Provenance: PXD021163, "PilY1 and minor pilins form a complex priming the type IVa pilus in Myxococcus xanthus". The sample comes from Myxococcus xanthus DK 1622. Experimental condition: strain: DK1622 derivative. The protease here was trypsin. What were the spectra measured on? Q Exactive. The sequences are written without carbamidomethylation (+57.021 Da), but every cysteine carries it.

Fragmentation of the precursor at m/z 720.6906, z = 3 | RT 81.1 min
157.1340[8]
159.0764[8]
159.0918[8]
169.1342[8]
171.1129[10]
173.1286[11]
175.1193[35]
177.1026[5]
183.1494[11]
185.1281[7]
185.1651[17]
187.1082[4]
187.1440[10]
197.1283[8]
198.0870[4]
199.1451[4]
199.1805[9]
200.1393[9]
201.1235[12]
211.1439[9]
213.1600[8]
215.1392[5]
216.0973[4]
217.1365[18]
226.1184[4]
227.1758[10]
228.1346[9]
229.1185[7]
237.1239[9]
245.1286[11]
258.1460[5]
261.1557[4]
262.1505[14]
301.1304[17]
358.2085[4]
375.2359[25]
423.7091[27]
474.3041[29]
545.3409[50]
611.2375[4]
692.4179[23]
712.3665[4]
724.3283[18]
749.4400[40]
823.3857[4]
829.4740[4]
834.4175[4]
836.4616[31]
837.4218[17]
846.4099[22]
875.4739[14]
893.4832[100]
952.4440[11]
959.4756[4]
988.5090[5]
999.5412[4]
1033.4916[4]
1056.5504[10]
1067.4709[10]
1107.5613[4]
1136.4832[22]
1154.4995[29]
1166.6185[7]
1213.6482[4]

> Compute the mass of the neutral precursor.
It comes to 2159.050 Da, via (m/z − 1.00728) × 3.

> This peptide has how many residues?
The peptide is 21 residues long.

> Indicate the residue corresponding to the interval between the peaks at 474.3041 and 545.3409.
The step is 71.0368; alanine (A) has residue mass 71.0371 and matches it.

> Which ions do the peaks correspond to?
[(175.1193, "y(1)"), (262.1505, "y(2)"), (375.2359, "y(3)"), (474.3041, "y(4)"), (545.3409, "y(5)"), (692.4179, "y(6)"), (749.4400, "y(7)"), (836.4616, "y(8)"), (893.4832, "y(9)"), (159.0764, "b(2)"), (216.0973, "b(3)"), (611.2375, "b(6)"), (724.3283, "b(7)"), (837.4218, "b(8)"), (952.4440, "b(9)"), (1067.4709, "b(10)"), (1154.4995, "b(11)"), (245.1286, "y(2)-NH3"), (358.2085, "y(3)-NH3"), (875.4739, "y(9)-H2O"), (198.0870, "b(3)-H2O"), (1136.4832, "b(11)-H2O"), (171.1129, "int LG"), (173.1286, "int SL-CO"), (185.1651, "int VL-CO"), (199.1805, "int LL-CO"), (201.1235, "int SL"), (213.1600, "int VL"), (227.1758, "int LL"), (229.1185, "int LD"), (258.1460, "int SLG")]

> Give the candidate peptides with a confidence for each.
ASGEEHLLDDSLGSGFAVLSR
Assignment confidence: 99%
Alternative assignments: none close